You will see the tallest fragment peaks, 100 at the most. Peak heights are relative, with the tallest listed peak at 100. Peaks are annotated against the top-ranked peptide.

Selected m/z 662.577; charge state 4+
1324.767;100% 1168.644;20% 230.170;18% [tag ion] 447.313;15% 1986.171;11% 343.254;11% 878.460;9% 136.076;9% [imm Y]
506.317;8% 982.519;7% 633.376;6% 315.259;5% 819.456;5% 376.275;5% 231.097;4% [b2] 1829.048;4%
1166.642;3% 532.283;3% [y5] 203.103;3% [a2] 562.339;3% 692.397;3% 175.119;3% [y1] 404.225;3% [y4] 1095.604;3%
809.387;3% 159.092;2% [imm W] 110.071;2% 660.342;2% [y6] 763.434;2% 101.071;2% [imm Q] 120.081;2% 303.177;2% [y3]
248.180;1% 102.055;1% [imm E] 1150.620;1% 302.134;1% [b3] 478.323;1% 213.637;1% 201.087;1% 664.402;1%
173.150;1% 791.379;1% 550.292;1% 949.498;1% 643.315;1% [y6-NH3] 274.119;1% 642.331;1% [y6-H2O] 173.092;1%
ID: TEAESWYQTK(tmt)YEELQQTAGR, probable
Elemental formula: C113[13C]4H176N29[15N]O40
Explained intensity: 19%
Bond coverage: 7 of 19
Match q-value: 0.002
Precursor neutral mass: 2646.279 Da
Residues the ladder does not order: T1-E2, E4-L14, A18-G19

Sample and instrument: Sample origin: Homo sapiens. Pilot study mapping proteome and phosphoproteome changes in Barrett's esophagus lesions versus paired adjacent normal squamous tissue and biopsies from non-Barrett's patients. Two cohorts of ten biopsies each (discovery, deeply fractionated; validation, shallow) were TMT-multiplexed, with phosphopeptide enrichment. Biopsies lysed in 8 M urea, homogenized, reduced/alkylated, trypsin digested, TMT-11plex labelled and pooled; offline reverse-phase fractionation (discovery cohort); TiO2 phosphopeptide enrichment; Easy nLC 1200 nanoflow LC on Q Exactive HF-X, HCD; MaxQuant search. Digestion of the proteins employed trypsin. The instrument in this experiment was Q Exactive HF-X. Fragment peaks have been charge-reduced to 1+ wherever their charge could be determined.